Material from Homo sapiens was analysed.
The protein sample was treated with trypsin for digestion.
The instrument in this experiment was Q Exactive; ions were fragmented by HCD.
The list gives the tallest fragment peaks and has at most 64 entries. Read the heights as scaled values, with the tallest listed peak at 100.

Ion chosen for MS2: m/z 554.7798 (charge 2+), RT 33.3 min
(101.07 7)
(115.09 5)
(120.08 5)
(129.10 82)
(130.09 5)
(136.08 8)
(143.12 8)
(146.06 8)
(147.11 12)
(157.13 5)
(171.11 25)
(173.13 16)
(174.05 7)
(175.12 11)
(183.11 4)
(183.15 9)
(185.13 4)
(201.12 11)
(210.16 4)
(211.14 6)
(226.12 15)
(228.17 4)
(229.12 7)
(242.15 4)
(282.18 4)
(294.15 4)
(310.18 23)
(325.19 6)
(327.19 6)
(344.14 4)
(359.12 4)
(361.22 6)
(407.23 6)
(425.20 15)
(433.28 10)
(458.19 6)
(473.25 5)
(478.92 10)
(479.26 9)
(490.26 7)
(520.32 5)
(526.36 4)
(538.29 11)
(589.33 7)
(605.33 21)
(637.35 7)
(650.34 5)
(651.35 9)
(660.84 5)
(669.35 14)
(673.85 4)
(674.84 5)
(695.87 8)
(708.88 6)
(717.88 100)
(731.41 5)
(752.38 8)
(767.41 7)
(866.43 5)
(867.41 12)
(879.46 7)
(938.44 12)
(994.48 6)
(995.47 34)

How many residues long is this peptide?
10 residues.

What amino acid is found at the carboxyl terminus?
Lysine, written K.

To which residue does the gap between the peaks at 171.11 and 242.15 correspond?
That is a gap of 71.04, so it matches alanine (A) (residue mass 71.04).

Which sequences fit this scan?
{"LGADDVIDYK": "99%"}

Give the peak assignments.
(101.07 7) [unknown]
(115.09 5) [unknown]
(120.08 5) [unknown]
(129.10 82) [y1-H2O+]
(130.09 5) [y1-NH3+]
(136.08 8) [immonium Y]
(143.12 8) [a2+]
(146.06 8) [unknown]
(147.11 12) [y1+]
(157.13 5) [unknown]
(171.11 25) [b2+]
(173.13 16) [unknown]
(174.05 7) [unknown]
(175.12 11) [unknown]
(183.11 4) [unknown]
(183.15 9) [unknown]
(185.13 4) [unknown]
(201.12 11) [unknown]
(210.16 4) [unknown]
(211.14 6) [unknown]
(226.12 15) [unknown]
(228.17 4) [unknown]
(229.12 7) [unknown]
(242.15 4) [b3+]
(282.18 4) [unknown]
(294.15 4) [unknown]
(310.18 23) [y2+]
(325.19 6) [unknown]
(327.19 6) [unknown]
(344.14 4) [unknown]
(359.12 4) [GADD internal]
(361.22 6) [unknown]
(407.23 6) [unknown]
(425.20 15) [y3+]
(433.28 10) [unknown]
(458.19 6) [unknown]
(473.25 5) [unknown]
(478.92 10) [unknown]
(479.26 9) [unknown]
(490.26 7) [unknown]
(520.32 5) [unknown]
(526.36 4) [unknown]
(538.29 11) [y4+]
(589.33 7) [unknown]
(605.33 21) [unknown]
(637.35 7) [y5+]
(650.34 5) [unknown]
(651.35 9) [unknown]
(660.84 5) [unknown]
(669.35 14) [unknown]
(673.85 4) [unknown]
(674.84 5) [unknown]
(695.87 8) [unknown]
(708.88 6) [unknown]
(717.88 100) [unknown]
(731.41 5) [unknown]
(752.38 8) [y6+]
(767.41 7) [unknown]
(866.43 5) [unknown]
(867.41 12) [y7+]
(879.46 7) [unknown]
(938.44 12) [y8+]
(994.48 6) [unknown]
(995.47 34) [y9+]

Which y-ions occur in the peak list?
y1, y2, y3, y4, y5, y6, y7, y8 and y9.

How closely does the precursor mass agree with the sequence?
Error +0.2 ppm vs. calculated m/z 554.7797.